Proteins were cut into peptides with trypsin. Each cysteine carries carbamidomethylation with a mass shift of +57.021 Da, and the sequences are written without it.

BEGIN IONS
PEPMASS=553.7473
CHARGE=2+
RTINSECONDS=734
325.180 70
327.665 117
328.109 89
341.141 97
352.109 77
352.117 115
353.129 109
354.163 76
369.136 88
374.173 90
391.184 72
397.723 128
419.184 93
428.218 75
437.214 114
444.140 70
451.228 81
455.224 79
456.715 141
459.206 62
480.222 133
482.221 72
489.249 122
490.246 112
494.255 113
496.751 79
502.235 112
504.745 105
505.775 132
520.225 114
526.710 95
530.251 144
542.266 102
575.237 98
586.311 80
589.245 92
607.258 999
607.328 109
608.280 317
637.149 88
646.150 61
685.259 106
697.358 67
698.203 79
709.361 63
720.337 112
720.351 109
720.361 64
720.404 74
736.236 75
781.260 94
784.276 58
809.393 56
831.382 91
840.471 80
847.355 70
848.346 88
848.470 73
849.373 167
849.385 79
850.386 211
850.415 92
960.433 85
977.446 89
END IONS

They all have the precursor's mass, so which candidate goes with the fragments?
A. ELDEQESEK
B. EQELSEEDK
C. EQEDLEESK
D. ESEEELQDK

B, which is EQELSEEDK.

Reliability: confident
Marked peaks:
391.184 → y3+ +EDK
520.225 → y4+ +E
607.258 → y5+ +S
720.337 → y6+ +L
849.385 → y7+ +E
977.446 → y8+ +Q
589.245 → y5-H2O+
831.382 → y7-H2O+
480.222 → y8-H2O++
369.136 → b3-H2O+
482.221 → b4-H2O+
459.206 → int ELSE